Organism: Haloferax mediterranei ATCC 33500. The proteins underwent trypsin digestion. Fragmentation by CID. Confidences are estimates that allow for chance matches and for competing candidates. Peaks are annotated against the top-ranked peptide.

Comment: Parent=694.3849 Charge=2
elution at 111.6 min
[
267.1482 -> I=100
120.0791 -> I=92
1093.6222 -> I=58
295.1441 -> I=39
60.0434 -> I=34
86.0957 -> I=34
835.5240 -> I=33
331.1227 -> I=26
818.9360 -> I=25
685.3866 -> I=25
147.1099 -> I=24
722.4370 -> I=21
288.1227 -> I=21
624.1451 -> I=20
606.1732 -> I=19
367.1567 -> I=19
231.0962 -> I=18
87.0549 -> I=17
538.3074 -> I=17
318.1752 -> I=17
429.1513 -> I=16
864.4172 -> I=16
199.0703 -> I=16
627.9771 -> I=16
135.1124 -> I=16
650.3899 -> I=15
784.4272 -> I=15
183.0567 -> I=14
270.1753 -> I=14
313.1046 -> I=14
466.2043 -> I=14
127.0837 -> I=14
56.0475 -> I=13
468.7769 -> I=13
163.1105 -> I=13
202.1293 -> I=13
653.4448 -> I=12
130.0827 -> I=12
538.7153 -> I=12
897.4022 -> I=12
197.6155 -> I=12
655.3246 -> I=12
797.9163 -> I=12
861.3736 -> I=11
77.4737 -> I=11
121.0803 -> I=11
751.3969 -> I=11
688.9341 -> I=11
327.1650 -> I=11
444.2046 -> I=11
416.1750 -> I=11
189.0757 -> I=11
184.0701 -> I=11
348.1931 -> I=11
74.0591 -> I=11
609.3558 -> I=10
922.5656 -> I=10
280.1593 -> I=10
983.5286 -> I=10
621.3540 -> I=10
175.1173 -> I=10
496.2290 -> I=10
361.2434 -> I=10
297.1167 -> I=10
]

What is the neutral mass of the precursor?
It is 1386.755 Da, since (m/z − 1.00728) × 2 gives that value.

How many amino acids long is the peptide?
The peptide has 12 residues.

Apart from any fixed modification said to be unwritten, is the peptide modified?
No, nothing to report.

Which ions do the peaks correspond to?
y1 +K = 147.1099, y3 +LT = 361.2434, y5 +TF = 609.3558, y6 +L = 722.4370, y7 +I = 835.5240, y8 +S = 922.5656, y10 +GN = 1093.6222, b2 +FF = 295.1441, b4 +GN = 466.2043, y10-H2O++ = 538.3074, a2 = 267.1482, p-H2O++ = 685.3866, imm(S) = 60.0434, imm(T) = 74.0591, imm(L/I) = 86.0957, imm(N) = 87.0549, imm(F) = 120.0791

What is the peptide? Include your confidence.
FFGNSILTFLTK, 99%

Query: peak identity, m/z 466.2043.
Peak m/z 466.2043 -> b4: the first 4 residues (FFGN), charge 1+.